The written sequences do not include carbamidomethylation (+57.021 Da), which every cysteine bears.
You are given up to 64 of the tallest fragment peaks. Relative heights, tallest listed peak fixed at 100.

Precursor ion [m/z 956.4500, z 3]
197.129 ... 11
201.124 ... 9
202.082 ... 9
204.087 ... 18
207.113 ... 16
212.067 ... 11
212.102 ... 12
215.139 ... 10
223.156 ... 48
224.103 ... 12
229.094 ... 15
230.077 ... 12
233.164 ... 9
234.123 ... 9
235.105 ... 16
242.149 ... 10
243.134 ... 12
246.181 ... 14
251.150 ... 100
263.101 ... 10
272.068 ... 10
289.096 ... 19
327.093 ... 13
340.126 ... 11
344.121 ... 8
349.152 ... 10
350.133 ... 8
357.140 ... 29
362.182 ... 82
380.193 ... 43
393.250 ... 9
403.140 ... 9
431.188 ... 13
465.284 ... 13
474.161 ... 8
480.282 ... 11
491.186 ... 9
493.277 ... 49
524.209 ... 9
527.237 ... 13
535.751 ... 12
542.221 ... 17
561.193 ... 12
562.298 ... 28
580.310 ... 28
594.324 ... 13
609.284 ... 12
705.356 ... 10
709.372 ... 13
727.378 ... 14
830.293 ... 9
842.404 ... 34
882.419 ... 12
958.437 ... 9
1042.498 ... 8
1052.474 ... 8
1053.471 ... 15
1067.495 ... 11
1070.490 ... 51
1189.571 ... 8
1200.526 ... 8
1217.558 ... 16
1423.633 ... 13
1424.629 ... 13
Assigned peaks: 246.18: y2+ +VK | 393.25: y3+ +F | 197.13: y3++ | 480.28: y4+ +S | 594.32: y5+ +N | 882.42: y7+ +CQ | 1067.50: y9+ +GQ | 1423.63: y13+ | 251.15: b2+ +HL | 380.19: b3+ +E | 493.28: b4+ +I | 580.31: b5+ +S | 727.38: b6+ +F | 842.40: b7+ +D | 1070.49: b9+ +NN | 535.75: b9++ | 1217.56: b10+ +F | 609.28: b10++ | 705.36: y6-NH3+ | 362.18: b3-H2O+ | 562.30: b5-H2O+ | 709.37: b6-H2O+ | 1052.47: b9-H2O+ | 1053.47: b9-NH3+ | 527.24: b9-NH3++ | 1200.53: b10-NH3+ | 223.16: a2+ | 465.28: a4+ | 1042.50: a9+ | 1189.57: a10+ | 201.12: int. IS | 202.08: int. NS | 215.14: int. LE-CO | 229.09: int. NN | 230.08: int. DN | 243.13: int. LE | 263.10: int. FD | 289.10: int. QC | 344.12: int. DNN | 349.15: int. NSF | 350.13: int. SFD | 357.14: int. PSGD | 403.14: int. CQN | 491.19: int. FDNN | 542.22: int. PSGDGQ | 1424.63: y13+ 13C
Shortlist:
* HLEISFDNNFLIPSGDGQCQNSFVK picked at isotope +1, probability 85%
* something else, probability 15%
Modifications: only the fixed ones
Chemical formula: C126H188N34O41S
Explained intensity: 81%
From protein: Cubilin (CUBN, O60494)
Organism: Homo sapiens
Measured neutral mass: 2866.328 Da (M+1 peak)
Residues the ladder does not order: H1-L2, P13-D16, G17-Q18, C19-Q20, V24-K25

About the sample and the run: The sample was prepared from Homo sapiens. Experimental condition: material: urinary exosomes. The protease used was trypsin. Peptides were fragmented with HCD.